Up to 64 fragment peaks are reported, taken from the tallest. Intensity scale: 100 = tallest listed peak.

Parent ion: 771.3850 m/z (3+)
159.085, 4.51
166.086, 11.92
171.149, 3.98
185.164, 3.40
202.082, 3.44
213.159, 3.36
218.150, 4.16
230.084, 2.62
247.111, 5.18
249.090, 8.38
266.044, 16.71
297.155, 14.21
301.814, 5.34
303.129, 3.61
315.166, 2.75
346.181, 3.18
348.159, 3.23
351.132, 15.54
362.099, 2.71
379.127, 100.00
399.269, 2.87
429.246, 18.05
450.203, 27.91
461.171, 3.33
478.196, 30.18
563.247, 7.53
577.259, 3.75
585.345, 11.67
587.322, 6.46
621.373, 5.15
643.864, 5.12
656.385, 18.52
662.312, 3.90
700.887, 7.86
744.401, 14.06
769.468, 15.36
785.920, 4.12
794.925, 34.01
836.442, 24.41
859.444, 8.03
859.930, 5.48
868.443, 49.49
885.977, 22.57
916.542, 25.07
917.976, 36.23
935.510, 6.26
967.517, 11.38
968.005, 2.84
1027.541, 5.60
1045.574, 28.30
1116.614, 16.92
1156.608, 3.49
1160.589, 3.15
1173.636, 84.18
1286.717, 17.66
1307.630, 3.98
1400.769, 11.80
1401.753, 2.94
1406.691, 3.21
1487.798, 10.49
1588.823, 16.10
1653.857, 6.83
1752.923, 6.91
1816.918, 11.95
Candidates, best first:
1. NC[+47.9847]IVVM[+15.9949]TSNLGAEFLARPNAK | high, 90%
Modifications: trioxidation on C2 and oxidation on M6; Calculated monoisotopic mass: 2311.1301 Da; Precursor mass error: +1.3 ppm; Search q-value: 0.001; Source protein: Clp R domain-containing protein (SMACR_08097, A0A8S8ZQW4); Observed mass: 2311.133 Da; Residues the ladder does not order: N1-C2, P18-N19, A20-K21
Peak assignments: 218.150 (y(2) +AK), 429.246 (y(4) +PN), 585.345 (y(5) +R), 656.385 (y(6) +A), 769.468 (y(7) +L), 916.542 (y(8) +F), 1045.574 (y(9) +E), 1116.614 (y(10) +A), 1173.636 (y(11) +G), 587.322 (y(11)^2), 1286.717 (y(12) +L), 643.864 (y(12)^2), 1400.769 (y(13) +N), 700.887 (y(13)^2), 1487.798 (y(14) +S), 744.401 (y(14)^2), 794.925 (y(15)^2 +T), 868.443 (y(16)^2 +M[+15.9949]), 917.976 (y(17)^2 +V), 967.517 (y(18)^2 +V), 266.044 (b(2) +NC[+47.9847]), 379.127 (b(3) +I), 478.196 (b(4) +V), 577.259 (b(5) +V), 315.166 (y(3)-NH3), 1156.608 (y(11)-NH3), 785.920 (y(15)-H2O^2), 836.442 (y(16)-CH4SO^2), 859.444 (y(16)-H2O^2), 859.930 (y(16)-NH3^2), 1816.918 (y(17)-H2O), 885.977 (y(17)-CH4SO^2), 935.510 (y(18)-CH4SO^2), 362.099 (b(3)-NH3), 461.171 (b(4)-NH3), 351.132 (a(3)), 450.203 (a(4)), 185.164 (internal-IV-CO), 202.082 (internal-SN), 213.159 (internal-IV), 247.111 (internal-VM[+15.9949]), 249.090 (internal-M[+15.9949]T), 303.129 (internal-TSN), 346.181 (internal-VVM[+15.9949]), 348.159 (internal-VM[+15.9949]T)

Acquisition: In terms of species, the sample is from Sordaria macrospora. The proteins were cleaved with trypsin.